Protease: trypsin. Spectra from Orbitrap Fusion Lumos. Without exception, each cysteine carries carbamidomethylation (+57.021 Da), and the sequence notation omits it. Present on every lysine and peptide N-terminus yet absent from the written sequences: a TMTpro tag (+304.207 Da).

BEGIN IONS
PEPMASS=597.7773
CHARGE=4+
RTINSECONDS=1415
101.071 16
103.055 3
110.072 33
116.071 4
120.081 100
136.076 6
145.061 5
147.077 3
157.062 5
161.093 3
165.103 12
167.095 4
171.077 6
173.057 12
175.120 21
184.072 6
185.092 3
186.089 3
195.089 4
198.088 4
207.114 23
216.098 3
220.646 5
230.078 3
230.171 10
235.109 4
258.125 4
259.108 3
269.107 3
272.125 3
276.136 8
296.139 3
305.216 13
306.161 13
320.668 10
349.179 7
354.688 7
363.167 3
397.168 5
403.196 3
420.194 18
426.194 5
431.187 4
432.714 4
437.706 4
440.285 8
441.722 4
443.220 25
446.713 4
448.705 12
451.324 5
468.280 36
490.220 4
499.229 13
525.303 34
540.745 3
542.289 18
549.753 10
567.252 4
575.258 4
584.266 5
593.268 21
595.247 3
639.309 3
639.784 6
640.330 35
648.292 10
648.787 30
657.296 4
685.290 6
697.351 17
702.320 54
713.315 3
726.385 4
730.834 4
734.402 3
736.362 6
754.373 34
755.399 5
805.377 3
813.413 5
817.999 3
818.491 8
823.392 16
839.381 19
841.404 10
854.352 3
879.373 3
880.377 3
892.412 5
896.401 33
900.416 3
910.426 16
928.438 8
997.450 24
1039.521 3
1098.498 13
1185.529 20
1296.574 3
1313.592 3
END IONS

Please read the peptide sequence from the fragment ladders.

Precursor m/z = 597.7773, charge = 4+, neutral mass = 2387.080 Da.

From the C-terminus, the y series, with water plus one proton (19.018) as its origin:
y1 175.120: +156.102 = R
y2 306.161: +131.041 = M
y3 443.220: +137.059 = H
y4 542.289: +99.069 = V
y5 702.320: +160.031 = C(+57.02)
y6 839.381: +137.061 = H
y7 896.401: +57.020 = G
y8 997.450: +101.049 = T
y9 1098.498: +101.048 = T
y10 1185.529: +87.031 = S
y11 1313.592: +128.063 = Q
MH+ minus the last y ion: 1074.50 = an unresolved gap

Start at 1.007 (a proton) and follow the b series from the N-terminus:
b1 468.280: +467.273 = Y with the terminal +304.21
b2 525.303: +57.023 = G
b3 640.330: +115.027 = D
b4 697.351: +57.021 = G
b5 754.373: +57.022 = G
b6 841.404: +87.031 = S
b7 928.438: +87.034 = S

Given the precursor mass, the b ion at 928.438 and the y ion at 1313.592 break bonds that are 147.06 apart: F

Assigned peptide YGDGGSSFQSTTGHCVHMR, theoretical mass 2387.071 Da.

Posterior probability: 0.99
Matched peaks: immonium Q (101.071) | immonium H (110.072) | immonium F (120.081) | immonium Y (136.076) | internal GS (145.061) | internal GH-CO (167.095) | internal GD (173.057) | y1 (175.120) | internal GH (195.089) | internal QS-H2O (198.088) | internal SF-CO (207.114) | internal QS (216.098) | internal GDG (230.078) | internal SF (235.109) | internal HM (269.107) | internal FQ (276.136) | internal TGH (296.139) | cleaved tag (305.216) | y2 (306.161) | internal SFQ (363.167) | internal HCV (397.168) | y6(2+) (420.194) | y3-NH3 (426.194) | a1 (440.285) | y3 (443.220) | y7(2+) (448.705) | b1 (468.280) | y8-H2O(2+) (490.220) | y8(2+) (499.229) | b2 (525.303) | y9-H2O(2+) (540.745) | y4 (542.289) | y9(2+) (549.753) | y10-H2O(2+) (584.266) | y10(2+) (593.268) | b3 (640.330) | y11-H2O(2+) (648.292) | y11-NH3(2+) (648.787) | y11(2+) (657.296) | y5-NH3 (685.290) | b4 (697.351) | y5 (702.320) | y12(2+) (730.834) | b5-H2O (736.362) | b5 (754.373) | a6 (813.413) | b6-H2O (823.392) | y6 (839.381) | b6 (841.404) | y7-NH3 (879.373) | y7 (896.401) | b7-H2O (910.426) | b7 (928.438) | y8 (997.450) | y9 (1098.498) | y10 (1185.529) | y11-NH3 (1296.574) | y11 (1313.592)